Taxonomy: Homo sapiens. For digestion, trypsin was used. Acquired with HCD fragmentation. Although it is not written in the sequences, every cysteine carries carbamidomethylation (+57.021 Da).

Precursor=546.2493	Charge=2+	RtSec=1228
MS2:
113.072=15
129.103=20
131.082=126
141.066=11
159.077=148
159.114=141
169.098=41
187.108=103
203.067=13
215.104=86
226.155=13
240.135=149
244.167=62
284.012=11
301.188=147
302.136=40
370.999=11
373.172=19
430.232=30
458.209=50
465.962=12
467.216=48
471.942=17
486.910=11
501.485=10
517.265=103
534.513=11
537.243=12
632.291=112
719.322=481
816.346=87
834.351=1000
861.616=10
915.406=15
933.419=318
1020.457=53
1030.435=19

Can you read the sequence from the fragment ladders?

Charge 2+ and m/z 546.2493 put the neutral mass of the precursor at 1090.484 Da.

We read the y series from the C-terminus, starting from water plus a proton (19.018):
y2 244.167: +225.149 = tentatively K + P, order unknown
y3 301.188: +57.021 = G
y4 430.232: +129.044 = E
y5 517.265: +87.033 = S
y6 632.291: +115.026 = D
y7 719.322: +87.031 = S
y8 834.351: +115.029 = D
y9 933.419: +99.068 = V
y10 1020.457: +87.038 = S
From the last y ion to the intact peptide (MH+): 71.03 = A

b series, N-terminal end first, starting from the mass of a proton (1.007):
b2 159.077: +158.070 = tentatively A + S, or G + T, order unknown
b4 373.172: +214.095 = tentatively D + V, order unknown

These singly charged ions give only part of the sequence: ASVDSDSEG[225.149 Da].

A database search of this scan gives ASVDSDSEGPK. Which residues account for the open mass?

PK accounts for the 225.149 gap (calc. 225.148).
The whole peptide comes to 1090.478 Da, against 1090.484 measured.

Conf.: 0.99
Fragment annotation: 129.103 [y(1)-H2O]; 131.082 [a(2)]; 141.066 [b(2)-H2O]; 159.077 [b(2)]; 159.114 [internal SV-CO]; 169.098 [internal SV-H2O]; 187.108 [internal SV]; 203.067 [internal DS]; 215.104 [internal VD]; 226.155 [y(2)-H2O]; 240.135 [b(3)-H2O]; 244.167 [y(2)]; 301.188 [y(3)]; 302.136 [internal SVD]; 373.172 [b(4)]; 430.232 [y(4)]; 458.209 [y(9)-H2O++]; 467.216 [y(9)++]; 517.265 [y(5)]; 537.243 [precursor-H2O++]; 632.291 [y(6)]; 719.322 [y(7)]; 816.346 [y(8)-H2O]; 834.351 [y(8)]; 915.406 [y(9)-H2O]; 933.419 [y(9)]; 1020.457 [y(10)]